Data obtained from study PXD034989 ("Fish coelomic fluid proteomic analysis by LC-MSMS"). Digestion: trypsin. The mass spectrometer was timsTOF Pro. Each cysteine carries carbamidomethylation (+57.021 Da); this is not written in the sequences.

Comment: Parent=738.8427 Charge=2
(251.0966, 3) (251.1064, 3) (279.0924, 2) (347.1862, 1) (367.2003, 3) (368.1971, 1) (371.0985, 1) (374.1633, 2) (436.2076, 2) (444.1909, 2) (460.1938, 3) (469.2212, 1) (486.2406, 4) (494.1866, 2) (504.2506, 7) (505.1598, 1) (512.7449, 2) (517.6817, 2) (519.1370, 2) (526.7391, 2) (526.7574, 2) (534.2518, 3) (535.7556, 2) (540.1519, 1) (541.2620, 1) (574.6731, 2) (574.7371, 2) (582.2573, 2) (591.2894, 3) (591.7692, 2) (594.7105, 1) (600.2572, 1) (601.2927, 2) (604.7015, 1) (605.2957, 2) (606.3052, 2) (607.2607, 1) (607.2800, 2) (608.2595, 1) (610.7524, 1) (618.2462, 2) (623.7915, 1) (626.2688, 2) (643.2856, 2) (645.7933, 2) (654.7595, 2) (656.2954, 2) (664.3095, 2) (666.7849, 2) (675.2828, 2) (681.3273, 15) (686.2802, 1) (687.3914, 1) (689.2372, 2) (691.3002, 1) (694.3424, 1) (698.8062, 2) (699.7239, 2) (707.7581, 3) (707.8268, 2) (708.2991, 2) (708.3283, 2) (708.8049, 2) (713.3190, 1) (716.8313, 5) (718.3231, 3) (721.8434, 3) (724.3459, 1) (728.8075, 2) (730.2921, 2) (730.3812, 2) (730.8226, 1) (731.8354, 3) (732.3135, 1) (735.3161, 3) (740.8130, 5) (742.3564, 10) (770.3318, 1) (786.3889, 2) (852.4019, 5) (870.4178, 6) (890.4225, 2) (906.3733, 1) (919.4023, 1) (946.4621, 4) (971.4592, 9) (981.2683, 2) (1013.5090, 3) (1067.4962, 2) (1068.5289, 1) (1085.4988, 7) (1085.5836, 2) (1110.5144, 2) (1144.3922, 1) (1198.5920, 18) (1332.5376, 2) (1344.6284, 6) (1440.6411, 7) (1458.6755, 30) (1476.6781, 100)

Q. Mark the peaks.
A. 367.20 y3 +GYK, 504.25 y4 +H, 605.30 y5 +T, 742.36 y6 +H, 870.42 y7 +Q, 971.46 y8 +T, 486.24 y8 2+, 1085.50 y9 +N, 1198.59 y10 +L, 681.33 y11 2+ +Y, 279.09 b2 +DY, 607.28 b5 +LNT, 735.32 b6 +Q, 1110.51 b9 +HTH, 724.35 y6-H2O, 852.40 y7-H2O, 1067.50 y9-H2O, 534.25 y9-H2O 2+, 591.29 y10-NH3 2+, 1344.63 y11-NH3, 374.16 b3-H2O, 251.11 a2, 1476.68 precursor

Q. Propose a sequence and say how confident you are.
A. DYLNTQHTHGYK, firm

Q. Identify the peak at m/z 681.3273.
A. m/z 681.3273 is due to y11 2+, that is, the last 11 residues (YLNTQHTHGYK), charge 2+.

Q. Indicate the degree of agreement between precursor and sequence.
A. Compared with the calculated m/z (738.8469), the error amounts to -5.7 ppm.

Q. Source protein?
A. Alpha-2-HS-glycoprotein 2 (LOC116046162, A0A8D0CRV6, Sander lucioperca), residues 41 to 52.

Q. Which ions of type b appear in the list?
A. b2, b5, b6 and b9.